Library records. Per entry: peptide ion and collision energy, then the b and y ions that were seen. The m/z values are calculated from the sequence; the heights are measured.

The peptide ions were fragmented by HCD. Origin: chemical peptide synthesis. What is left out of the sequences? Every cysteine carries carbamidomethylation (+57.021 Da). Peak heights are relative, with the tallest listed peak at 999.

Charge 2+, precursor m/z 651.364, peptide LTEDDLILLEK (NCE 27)
147.113	50	y1
215.139	430	b2
276.155	100	y2
389.239	130	y3
459.209	30	b4
502.324	260	y4
544.298	50	y9(2+)
574.235	50	b5
594.822	120	y10(2+)
615.408	160	y5
687.320	60	b6
728.492	110	y6
800.404	40	b7
843.519	140	y7
913.488	40	b8
958.546	410	y8
1087.588	999	y9
1188.636	430	y10

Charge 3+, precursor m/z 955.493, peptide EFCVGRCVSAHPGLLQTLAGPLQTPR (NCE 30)
175.119	94	y1
272.172	219	y2
373.219	94	y3
652.287	281	b11(2+)
711.415	219	y6
729.324	343	b13(2+)
749.340	31	b6
768.436	749	y7
781.457	406	y15(2+)
785.866	468	b14(2+)
839.473	780	y8
842.408	312	b15(2+)
906.438	281	b16(2+)
952.557	375	y9
956.961	94	b17(2+)
1008.439	31	b8
1013.503	125	b18(2+)
1049.022	125	b19(2+)
1053.605	562	y10
1077.533	94	b20(2+)
1166.508	437	b10
1181.664	500	y11
1294.748	281	y12
1303.567	999	b11
1464.853	31	y14
1561.906	250	y15

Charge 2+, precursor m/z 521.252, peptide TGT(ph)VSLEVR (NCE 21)
159.076	120	b2
175.119	70	y1
274.187	140	y2
340.090	180	b3
403.230	120	y3
439.159	80	b4
442.218	20	y7(2+)
516.314	170	y4
603.346	999	y5
702.414	220	y6
883.428	60	y7
940.450	40	y8

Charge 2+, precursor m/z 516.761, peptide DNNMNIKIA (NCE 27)
203.139	949	y2
230.077	849	b2
331.234	999	y3
344.120	589	b3
402.226	130	y7(2+)
415.695	200	b7(2+)
444.318	300	y4
475.161	180	b4
558.361	659	y5
589.203	250	b5
689.401	420	y6
702.288	939	b6
803.444	689	y7
830.383	310	b7
943.467	200	b8

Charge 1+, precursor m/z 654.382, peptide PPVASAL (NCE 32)
195.113	220	b2
203.139	110	y2
294.181	989	b3
361.208	90	y4
365.218	999	b4
452.250	539	b5
523.287	549	b6
557.329	699	y6

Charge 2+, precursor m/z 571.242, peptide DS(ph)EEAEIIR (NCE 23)
175.119	270	y1
283.033	80	b2
288.203	260	y2
365.708	20	y6(2+)
401.287	370	y3
412.075	30	b3
530.330	470	y4
541.118	90	b4
601.367	999	y5
612.155	20	b5
730.409	689	y6
859.452	150	y7

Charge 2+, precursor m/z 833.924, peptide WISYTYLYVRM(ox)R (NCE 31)
175.119	770	y1
300.171	999	b2
322.154	95	y2
387.203	580	b3
508.771	81	y7(2+)
550.266	54	b4
559.295	67	y8(2+)
577.324	81	y4
651.314	67	b5
684.342	419	y10(2+)
740.387	108	y5
740.884	108	y11(2+)
853.471	175	y6
1016.535	108	y7
1117.582	81	y8
1345.694	216	b10
1367.678	243	y10

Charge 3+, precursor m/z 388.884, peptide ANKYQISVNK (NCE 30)
131.081	50	y2(2+)
147.113	240	y1
186.087	130	b2
239.126	60	b4(2+)
261.156	869	y2
303.156	60	b5(2+)
314.182	90	b3
360.224	200	y3
447.256	999	y4
477.246	270	b4
490.282	250	y8(2+)
547.304	70	y9(2+)
560.340	230	y5
605.304	210	b5
688.399	80	y6
851.462	300	y7

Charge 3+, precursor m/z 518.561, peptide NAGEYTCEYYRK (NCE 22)
186.087	160	b2
459.711	20	y6(2+)
510.234	140	y7(2+)
591.766	170	y8(2+)
629.341	10	y4
656.287	70	y9(2+)
684.798	999	y10(2+)
720.317	170	y11(2+)

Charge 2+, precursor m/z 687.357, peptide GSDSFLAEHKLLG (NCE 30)
145.061	190	b2
189.123	370	y2
260.088	230	b3
302.207	80	y3
347.120	490	b4
384.224	40	y7(2+)
430.302	380	y4
440.766	130	y8(2+)
494.188	350	b5
514.300	130	y9(2+)
536.757	140	b10(2+)
557.816	350	y10(2+)
567.361	440	y5
593.299	999	b11(2+)
607.272	170	b6
615.330	180	y11(2+)
649.841	709	b12(2+)
658.846	110	y12(2+)
696.404	300	y6
767.441	769	y7
807.352	30	b8
880.525	719	y8
944.411	150	b9
1027.594	230	y9
1072.506	330	b10
1114.625	110	y10
1185.590	170	b11
1229.652	60	y11

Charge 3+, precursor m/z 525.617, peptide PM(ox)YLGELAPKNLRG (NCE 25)
245.095	360	b2
342.711	729	y6(2+)
378.230	110	y7(2+)
408.159	80	b3
434.772	450	y8(2+)
459.267	90	y4
499.293	30	y9(2+)
521.243	40	b4
527.804	190	y10(2+)
578.264	20	b5
584.346	250	y11(2+)
587.362	60	y5
665.878	999	y12(2+)
684.415	460	y6
707.307	270	b6
739.395	410	y13(2+)
755.452	60	y7
820.391	150	b7
868.536	20	y8
891.428	90	b8
1054.600	20	y10

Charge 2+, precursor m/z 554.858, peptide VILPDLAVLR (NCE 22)
213.160	749	b2
326.244	380	b3
392.240	320	y7(2+)
448.782	699	y8(2+)
458.309	20	y4
571.393	20	y5
686.420	20	y6
783.472	999	y7
896.556	370	y8
1009.640	10	y9

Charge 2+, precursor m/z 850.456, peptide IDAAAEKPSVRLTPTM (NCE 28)
229.118	60	b2
251.106	10	y2
300.155	160	b3
348.159	200	y3
371.193	110	b4
442.230	100	b5
449.206	20	y4
565.324	50	y10(2+)
571.272	160	b6
626.356	20	b12(2+)
629.845	20	y11(2+)
665.363	90	y12(2+)
676.880	140	b13(2+)
699.367	60	b7
700.882	80	y13(2+)
718.392	40	y6
725.407	20	b14(2+)
736.401	509	y14(2+)
775.930	80	b15(2+)
793.914	120	y15(2+)
904.492	40	y8
1001.545	999	y9
1129.640	230	y10
1258.682	150	y11
1329.719	110	y12
1352.753	80	b13
1400.757	20	y13

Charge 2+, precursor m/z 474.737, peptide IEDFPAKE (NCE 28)
148.060	80	y1
222.626	10	y4(2+)
243.134	589	b2
276.155	260	y2
347.193	50	y3
358.161	330	b3
444.245	979	y4
505.229	30	b4
591.314	410	y5
602.282	20	b5
673.319	20	b6
706.341	999	y6
835.383	849	y7